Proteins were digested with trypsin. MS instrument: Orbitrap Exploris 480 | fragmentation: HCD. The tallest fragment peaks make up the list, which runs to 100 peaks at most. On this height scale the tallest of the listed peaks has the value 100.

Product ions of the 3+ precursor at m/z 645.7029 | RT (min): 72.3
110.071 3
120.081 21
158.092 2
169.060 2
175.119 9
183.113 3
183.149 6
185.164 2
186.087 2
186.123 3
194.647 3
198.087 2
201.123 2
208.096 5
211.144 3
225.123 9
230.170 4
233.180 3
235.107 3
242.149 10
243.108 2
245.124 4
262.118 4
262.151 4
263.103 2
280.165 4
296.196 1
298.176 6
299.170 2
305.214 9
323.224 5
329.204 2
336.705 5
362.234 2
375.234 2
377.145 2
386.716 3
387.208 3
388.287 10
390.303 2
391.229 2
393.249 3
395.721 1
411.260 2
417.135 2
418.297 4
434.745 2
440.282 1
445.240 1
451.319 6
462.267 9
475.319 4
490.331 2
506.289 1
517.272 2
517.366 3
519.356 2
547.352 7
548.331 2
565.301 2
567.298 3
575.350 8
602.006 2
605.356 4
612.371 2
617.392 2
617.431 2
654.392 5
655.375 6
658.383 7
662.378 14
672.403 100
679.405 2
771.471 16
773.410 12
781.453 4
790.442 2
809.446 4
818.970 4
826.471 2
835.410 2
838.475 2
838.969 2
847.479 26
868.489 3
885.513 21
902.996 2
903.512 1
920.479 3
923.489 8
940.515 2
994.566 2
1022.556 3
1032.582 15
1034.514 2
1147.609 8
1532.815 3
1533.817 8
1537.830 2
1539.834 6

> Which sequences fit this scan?
LQGGK(+304.21)DFNVPLSISR (99%)

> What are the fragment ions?
175.119 y1 | 262.151 y2 | 375.234 y3 | 462.267 y4 | 575.350 y5 | 672.403 y6 | 336.705 y6^2 | 771.471 y7 | 885.513 y8 | 1032.582 y9 | 1147.609 y10 | 818.970 y12^2 | 847.479 y13^2 | 242.149 b2 | 299.170 b3 | 903.512 b6 | 158.092 y1-NH3 | 245.124 y2-NH3 | 445.240 y4-NH3 | 654.392 y6-H2O | 655.375 y6-NH3 | 868.489 y8-NH3 | 434.745 y8-NH3^2 | 565.301 y10-H2O^2 | 781.453 y11-H2O^2 | 838.475 y13-H2O^2 | 838.969 y13-NH3^2 | 902.996 y14-NH3^2 | 225.123 b2-NH3 | 183.113 internal-LS-H2O | 183.149 internal-PL-CO | 186.087 internal-QG | 201.123 internal-LS | 211.144 internal-PL | 235.107 internal-DF-CO | 243.108 internal-QGG | 262.118 internal-FN | 263.103 internal-DF | 280.165 internal-PLS-H2O | 298.176 internal-PLS | 377.145 internal-DFN | 411.260 internal-PLSI | 490.331 internal-GK(+304.21) | 547.352 internal-GGK(+304.21) | 605.356 internal-GK(+304.21)D | 662.378 internal-GGK(+304.21)D | 809.446 internal-K(+304.21)DFN | 120.081 imm. F | 305.214 whole tag

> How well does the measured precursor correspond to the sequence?
We calculate m/z 645.7043, so the error is -2.1 ppm.

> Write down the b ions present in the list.
b2, b3 and b6.

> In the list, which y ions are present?
y1, y2, y3, y4, y5, y6, y7, y8, y9, y10, y12 and y13.